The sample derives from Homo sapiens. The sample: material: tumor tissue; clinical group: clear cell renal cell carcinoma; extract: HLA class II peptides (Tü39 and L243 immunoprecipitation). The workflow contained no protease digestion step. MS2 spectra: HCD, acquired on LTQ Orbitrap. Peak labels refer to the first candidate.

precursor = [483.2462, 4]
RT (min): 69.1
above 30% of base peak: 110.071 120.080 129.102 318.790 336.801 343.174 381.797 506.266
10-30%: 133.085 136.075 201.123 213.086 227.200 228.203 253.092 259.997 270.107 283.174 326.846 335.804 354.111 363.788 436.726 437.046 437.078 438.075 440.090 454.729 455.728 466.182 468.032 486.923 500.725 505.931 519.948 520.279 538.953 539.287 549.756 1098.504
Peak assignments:
253.092 → b2
1098.504 → b8
549.756 → b8++
270.107 → y3-H2O
539.287 → y6-H2O
110.071 → imm. H
120.080 → imm. F
Ranking:
#1 HDIRWNFEKFLVGPDG [uncertain]
Observed mass: 1928.956 Da